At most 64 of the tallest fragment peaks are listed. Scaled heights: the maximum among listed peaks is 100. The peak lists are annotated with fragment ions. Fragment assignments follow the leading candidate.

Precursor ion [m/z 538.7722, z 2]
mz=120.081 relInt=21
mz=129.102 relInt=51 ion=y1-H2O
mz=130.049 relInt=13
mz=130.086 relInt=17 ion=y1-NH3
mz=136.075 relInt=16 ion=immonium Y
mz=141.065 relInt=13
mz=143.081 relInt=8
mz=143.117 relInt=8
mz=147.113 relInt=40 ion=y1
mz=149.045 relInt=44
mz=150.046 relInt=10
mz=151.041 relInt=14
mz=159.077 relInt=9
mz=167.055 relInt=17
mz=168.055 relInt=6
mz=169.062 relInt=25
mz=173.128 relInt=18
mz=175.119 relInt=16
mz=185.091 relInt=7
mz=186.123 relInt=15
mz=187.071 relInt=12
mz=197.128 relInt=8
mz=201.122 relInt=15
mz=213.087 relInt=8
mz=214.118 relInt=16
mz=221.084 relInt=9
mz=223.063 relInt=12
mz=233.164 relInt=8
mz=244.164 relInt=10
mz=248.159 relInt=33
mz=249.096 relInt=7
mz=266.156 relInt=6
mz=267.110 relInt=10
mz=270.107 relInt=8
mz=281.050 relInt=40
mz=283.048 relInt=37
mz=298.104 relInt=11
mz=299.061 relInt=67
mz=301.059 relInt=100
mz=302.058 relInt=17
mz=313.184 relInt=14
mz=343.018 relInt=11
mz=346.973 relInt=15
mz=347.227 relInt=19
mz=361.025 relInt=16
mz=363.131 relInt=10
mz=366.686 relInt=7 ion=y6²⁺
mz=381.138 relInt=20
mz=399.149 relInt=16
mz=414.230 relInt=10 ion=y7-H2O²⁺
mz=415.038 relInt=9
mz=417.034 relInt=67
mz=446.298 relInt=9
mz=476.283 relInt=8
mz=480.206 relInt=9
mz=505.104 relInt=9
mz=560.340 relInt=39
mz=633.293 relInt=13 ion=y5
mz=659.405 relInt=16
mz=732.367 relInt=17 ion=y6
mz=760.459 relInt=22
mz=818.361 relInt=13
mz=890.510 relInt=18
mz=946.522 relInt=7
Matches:
- GSSLVDAYHK | probable
Modified residues: none
Error: +0.0 ppm
Cleavages seen: 3 of 9
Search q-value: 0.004
Observed mass: 1075.530 Da
Stretches of unproven order: G1-L4, D6-H9

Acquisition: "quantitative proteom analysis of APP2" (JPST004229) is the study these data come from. The sample derives from Arabidopsis thaliana. The study examines how Rubisco large subunit (RbcL) in Arabidopsis is processed at its N-terminus by chloroplast aminopeptidases (MetAP1C, AMPP2) and the acetyltransferase GNAT7. It asks how disrupting this pathway affects Rubisco assembly, stimulation and stability. This dataset is a quantitative proteome analysis related to AMPP2. The proteins were cleaved with trypsin. Data were collected with HCD fragmentation on Orbitrap Exploris 480.